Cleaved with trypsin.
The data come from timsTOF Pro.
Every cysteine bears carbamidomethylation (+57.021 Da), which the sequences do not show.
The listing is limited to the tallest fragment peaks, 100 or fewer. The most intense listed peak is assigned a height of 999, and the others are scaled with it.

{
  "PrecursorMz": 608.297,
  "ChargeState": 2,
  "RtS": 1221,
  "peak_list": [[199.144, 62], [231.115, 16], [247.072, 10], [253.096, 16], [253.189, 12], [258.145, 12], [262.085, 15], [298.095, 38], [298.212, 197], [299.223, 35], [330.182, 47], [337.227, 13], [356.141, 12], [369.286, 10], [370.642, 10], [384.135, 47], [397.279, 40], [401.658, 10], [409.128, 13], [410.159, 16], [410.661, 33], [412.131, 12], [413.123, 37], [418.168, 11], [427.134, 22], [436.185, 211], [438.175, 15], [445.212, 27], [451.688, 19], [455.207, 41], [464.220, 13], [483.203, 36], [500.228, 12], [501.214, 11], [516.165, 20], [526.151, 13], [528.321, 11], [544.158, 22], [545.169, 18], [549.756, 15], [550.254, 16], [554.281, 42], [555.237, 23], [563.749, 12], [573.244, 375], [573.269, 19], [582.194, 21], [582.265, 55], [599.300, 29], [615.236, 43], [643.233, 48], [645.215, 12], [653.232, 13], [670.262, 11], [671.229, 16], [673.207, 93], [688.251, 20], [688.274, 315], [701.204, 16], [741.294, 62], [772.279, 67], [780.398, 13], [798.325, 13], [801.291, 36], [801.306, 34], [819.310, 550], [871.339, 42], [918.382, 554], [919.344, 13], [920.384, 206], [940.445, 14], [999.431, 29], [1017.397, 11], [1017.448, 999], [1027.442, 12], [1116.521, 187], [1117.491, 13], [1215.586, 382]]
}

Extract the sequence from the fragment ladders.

Precursor at m/z 608.297 and 2+, hence neutral mass 1214.579 Da.

Here is the y series, read from the C-terminus and starting from water plus a proton (19.018):
y 436.185: +417.167 = an unresolved gap
y 573.244: +137.059 = H
y 688.274: +115.030 = D
y 819.310: +131.036 = M
y 918.382: +99.072 = V
y 1017.448: +99.066 = V
y 1116.521: +99.073 = V
Going from the last y ion to the whole peptide (MH+): 99.07 = V

The b-ion series, read from the N-terminus, with a start of 1.007 (one proton):
b2 199.144: +198.137 = perhaps V + V
b3 298.212: +99.068 = V
b4 397.279: +99.067 = V
b5 528.321: +131.042 = M
b7 780.398: +252.077 = a mass that would fit D + H
b8 940.445: +160.047 = C(+57.02)
From the final b ion to the whole peptide (MH+ minus water): 257.13 = a mass that would fit A + W, or E + K, or R + T

These steps get as far as VVVVMDHC<257.13>, leaving the gaps open.

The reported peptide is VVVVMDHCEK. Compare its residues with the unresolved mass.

257.13: EK, 257.138 by calculation
Total: 1214.579 Da calculated, 1214.579 Da from the precursor.

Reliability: 99%
Labelled peaks: 1017.448 (y8) | 918.382 (y7) | 819.310 (y6) | 1215.586 (precursor) | 573.244 (y4) | 688.274 (y5) | 436.185 (y3) | 298.212 (b3) | 1116.521 (y9) | 199.144 (b2) | 384.135 (internal-MDH) | 330.182 (internal-VVM) | 397.279 (b4) | 298.095 (internal-HC) | 413.123 (internal-DHC) | 483.203 (internal-VMDH) | 801.306 (y6-18) | 999.431 (y8-18) | 445.212 (internal-VVMD) | 555.237 (y4-18) | 550.254 (y9-17^2+) | 410.159 (y6^2+) | 231.115 (internal-VM) | 549.756 (y9-18^2+) | 940.445 (b8) | 780.398 (b7) | 258.145 (y2-18) | 500.228 (y8-18^2+) | 670.262 (y5-18) | 528.321 (b5) | 247.072 (internal-MD) | 369.286 (a4)